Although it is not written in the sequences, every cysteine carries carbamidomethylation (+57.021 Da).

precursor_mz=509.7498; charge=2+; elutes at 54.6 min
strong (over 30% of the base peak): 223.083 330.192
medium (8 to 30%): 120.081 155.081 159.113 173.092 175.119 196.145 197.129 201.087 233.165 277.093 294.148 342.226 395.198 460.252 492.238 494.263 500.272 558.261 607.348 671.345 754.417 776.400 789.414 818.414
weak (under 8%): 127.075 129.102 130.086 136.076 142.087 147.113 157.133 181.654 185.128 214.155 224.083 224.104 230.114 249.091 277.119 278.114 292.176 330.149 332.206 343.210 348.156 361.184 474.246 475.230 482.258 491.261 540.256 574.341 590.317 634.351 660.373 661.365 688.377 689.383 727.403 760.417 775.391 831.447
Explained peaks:
147.11: y1
294.15: y2
395.20: y3
558.26: y4
671.35: y5
818.41: y6
201.09: b2
348.16: b3
129.10: y1-H2O
130.09: y1-NH3
277.12: y2-NH3
494.26: y4-CH4SO
607.35: y5-CH4SO
754.42: y6-CH4SO
330.15: b3-H2O
173.09: a2
120.08: Imm-F
136.08: Imm-Y
ID: AEFIYTM[Oxidation]K
Probability correct: 0.99
PTMs: oxidation on M7; Chemical formula: C47H71N9O14S; Calculated mass: 1017.4841 Da; Precursor error: +0.9 ppm; Intensity explained: 31%; Bond coverage: 6 of 7; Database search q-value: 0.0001; Protein: Energy-dependent translational throttle protein EttA (ettA, P9WQK3); Order not fixed by the main ion series: A1-E2
Looks chimeric with: QLDSIVGER/2 at m/z 508.77, with y1 175.12, y3 361.18, y4 460.25, y6 660.37, y7 775.39

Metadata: The sample was prepared from Mycobacterium tuberculosis H37Rv. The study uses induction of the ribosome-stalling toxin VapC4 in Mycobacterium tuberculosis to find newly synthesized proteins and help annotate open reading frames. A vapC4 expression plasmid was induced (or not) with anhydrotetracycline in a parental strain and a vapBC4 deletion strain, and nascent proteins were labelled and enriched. Protease used: trypsin. What were the spectra measured on? Orbitrap Eclipse.